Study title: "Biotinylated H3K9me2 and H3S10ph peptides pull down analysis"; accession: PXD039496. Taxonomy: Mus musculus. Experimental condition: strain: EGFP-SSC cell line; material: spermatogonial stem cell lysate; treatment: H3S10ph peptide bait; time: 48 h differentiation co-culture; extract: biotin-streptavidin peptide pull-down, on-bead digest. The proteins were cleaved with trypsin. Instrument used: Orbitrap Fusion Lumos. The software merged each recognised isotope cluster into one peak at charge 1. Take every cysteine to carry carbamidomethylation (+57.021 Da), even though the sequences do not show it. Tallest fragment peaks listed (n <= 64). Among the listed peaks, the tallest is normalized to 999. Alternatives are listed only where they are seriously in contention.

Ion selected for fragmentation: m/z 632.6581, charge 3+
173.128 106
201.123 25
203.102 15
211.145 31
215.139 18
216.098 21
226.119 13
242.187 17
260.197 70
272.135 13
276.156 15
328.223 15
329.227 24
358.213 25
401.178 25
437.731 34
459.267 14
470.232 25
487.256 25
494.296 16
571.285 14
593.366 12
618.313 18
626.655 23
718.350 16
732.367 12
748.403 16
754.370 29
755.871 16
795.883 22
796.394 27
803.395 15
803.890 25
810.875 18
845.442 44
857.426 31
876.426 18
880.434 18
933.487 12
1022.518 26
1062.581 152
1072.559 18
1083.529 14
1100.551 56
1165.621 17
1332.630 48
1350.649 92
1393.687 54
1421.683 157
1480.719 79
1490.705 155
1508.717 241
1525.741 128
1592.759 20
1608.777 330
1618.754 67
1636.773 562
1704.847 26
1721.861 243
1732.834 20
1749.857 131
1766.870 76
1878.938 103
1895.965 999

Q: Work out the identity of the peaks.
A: 260.197 is y2+, 1022.518 is y9+, 748.403 is y13++, 272.135 is b2+, 401.178 is b3+, 571.285 is b5+, 718.350 is b6+, 437.731 is b7++, 1100.551 is b9+, 1350.649 is b11+, 1421.683 is b12+, 1508.717 is b13+, 1636.773 is b14+, 1749.857 is b15+, 242.187 is y2-H2O+, 1721.861 is y15-H2O+, 857.426 is b7-NH3+, 1083.529 is b9-NH3+, 1332.630 is b11-H2O+, 1490.705 is b13-H2O+, 1618.754 is b14-H2O+, 1732.834 is b15-NH3+, 1072.559 is a9+, 1393.687 is a12+, 1480.719 is a13+, 1608.777 is a14+, 626.655 is precursor-H2O+++, 1895.965 is precursor+, 216.098 is internal SQ

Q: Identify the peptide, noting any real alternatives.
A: RDELGFRPEYSASQLK
Estimated confidence: 99%
Lower-ranked matches: nothing close

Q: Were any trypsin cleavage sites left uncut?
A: The count is 1, after R1.